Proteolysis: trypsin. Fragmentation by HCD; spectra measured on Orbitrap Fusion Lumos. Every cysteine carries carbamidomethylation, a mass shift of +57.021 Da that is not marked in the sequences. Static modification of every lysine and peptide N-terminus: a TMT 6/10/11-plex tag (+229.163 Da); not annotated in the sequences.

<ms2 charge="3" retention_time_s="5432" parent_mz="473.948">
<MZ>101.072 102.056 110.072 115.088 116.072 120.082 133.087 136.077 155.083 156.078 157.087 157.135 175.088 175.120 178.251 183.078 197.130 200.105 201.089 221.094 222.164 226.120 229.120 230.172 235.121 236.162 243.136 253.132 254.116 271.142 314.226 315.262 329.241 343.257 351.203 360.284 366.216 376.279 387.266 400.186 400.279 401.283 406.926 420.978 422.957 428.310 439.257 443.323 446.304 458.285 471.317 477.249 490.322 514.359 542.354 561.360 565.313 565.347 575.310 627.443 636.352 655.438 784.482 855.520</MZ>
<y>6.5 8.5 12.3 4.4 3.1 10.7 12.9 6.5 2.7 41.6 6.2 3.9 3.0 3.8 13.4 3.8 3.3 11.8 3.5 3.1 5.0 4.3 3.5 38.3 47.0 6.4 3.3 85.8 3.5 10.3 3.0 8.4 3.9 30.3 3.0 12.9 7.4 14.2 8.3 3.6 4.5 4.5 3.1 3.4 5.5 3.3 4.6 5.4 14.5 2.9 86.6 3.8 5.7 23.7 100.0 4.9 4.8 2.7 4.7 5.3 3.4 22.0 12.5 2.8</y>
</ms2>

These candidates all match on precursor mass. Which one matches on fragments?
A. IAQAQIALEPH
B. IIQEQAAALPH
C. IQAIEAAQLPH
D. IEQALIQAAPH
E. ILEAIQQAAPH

C

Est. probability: 0.99
Fragment matches: 156.08 y1, 253.13 y2, 366.22 y3, 565.31 y5, 636.35 y6, 343.26 b1, 471.32 b2, 542.35 b3, 655.44 b4, 784.48 b5, 855.52 b6, 235.12 y2-18, 477.25 y4-17, 315.26 a1, 443.32 a2, 514.36 a3, 627.44 a4, 183.08 int(EA-18), 200.11 int(QA), 201.09 int(EA), 243.14 int(IE), 271.14 int(AAQ), 400.19 int(EAAQ), 101.07 immonium Q, 102.06 immonium E, 110.07 immonium H, 230.17 whole tag